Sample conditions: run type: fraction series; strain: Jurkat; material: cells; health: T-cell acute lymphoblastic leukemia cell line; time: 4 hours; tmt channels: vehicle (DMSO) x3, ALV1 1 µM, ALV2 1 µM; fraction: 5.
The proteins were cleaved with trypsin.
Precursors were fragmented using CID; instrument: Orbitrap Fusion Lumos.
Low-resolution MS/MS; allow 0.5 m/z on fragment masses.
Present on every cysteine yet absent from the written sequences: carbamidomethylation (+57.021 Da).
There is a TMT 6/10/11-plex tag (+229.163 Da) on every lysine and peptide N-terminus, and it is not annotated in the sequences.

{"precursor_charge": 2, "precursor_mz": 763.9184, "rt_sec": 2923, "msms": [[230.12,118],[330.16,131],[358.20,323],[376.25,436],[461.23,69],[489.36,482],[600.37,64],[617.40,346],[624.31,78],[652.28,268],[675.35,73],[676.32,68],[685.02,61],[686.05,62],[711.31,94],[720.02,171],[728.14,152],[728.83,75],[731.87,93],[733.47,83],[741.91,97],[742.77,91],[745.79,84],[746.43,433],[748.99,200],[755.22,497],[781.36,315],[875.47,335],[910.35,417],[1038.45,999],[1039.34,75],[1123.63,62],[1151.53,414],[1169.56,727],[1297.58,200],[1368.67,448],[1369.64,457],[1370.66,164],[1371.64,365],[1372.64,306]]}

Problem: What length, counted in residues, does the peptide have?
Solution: The peptide is 8 residues long.

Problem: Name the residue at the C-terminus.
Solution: K, lysine.

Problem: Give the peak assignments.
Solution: 376.25 y1, 489.36 y2, 617.40 y3, 746.43 y4, 875.47 y5, 1169.56 y7, 358.20 b1, 652.28 b3, 781.36 b4, 910.35 b5, 1151.53 b7, 600.37 y3-NH3, 330.16 a1, 461.23 a2, 624.31 a3, 1123.63 a7, 1038.45 y6 or b6, 755.22 precursor-H2O++

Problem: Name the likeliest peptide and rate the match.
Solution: QMYEEQIK [99%]

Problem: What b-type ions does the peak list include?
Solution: b1, b3, b4, b5 and b7.